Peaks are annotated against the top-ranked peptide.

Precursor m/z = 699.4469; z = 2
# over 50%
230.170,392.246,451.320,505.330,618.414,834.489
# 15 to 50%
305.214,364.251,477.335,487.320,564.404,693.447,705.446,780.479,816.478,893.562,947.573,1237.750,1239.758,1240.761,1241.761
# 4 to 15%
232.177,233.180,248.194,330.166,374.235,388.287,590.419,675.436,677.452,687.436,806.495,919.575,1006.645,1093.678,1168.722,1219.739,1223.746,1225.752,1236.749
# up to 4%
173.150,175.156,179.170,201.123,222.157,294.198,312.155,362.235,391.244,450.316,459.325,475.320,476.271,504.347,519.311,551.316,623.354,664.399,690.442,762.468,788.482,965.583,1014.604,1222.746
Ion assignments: 451.320 (y1 +K(+304.21)) | 564.404 (y2 +L) | 693.447 (y3 +E) | 780.479 (y4 +S) | 893.562 (y5 +L) | 1006.645 (y6 +I) | 392.246 (b1 +(+304.21)-S) | 505.330 (b2 +I) | 618.414 (b3 +L) | 705.446 (b4 +S) | 834.489 (b5 +E) | 947.573 (b6 +L) | 675.436 (y3-H2O) | 762.468 (y4-H2O) | 487.320 (b2-H2O) | 687.436 (b4-H2O) | 816.478 (b5-H2O) | 364.251 (a1) | 477.335 (a2) | 590.419 (a3) | 677.452 (a4) | 806.495 (a5) | 919.575 (a6) | 690.442 (prec-H2O 2+) | 201.123 (internal-LS) | 312.155 (internal-LSE-H2O) | 330.166 (internal-LSE) | 305.214 (whole tag)
Interpretation: (+304.21)-SILSELK(+304.21) (50%); or (+304.21)-SLLSELK(+304.21) (50%)
I/L variants: identical fragment masses.
Observed mass: 1396.879 Da

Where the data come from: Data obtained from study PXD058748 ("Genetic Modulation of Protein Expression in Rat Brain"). The sample was prepared from Rattus norvegicus. Sample details: material: whole brain. The sample was digested using trypsin. Which instrument and fragmentation? Orbitrap Fusion and HCD.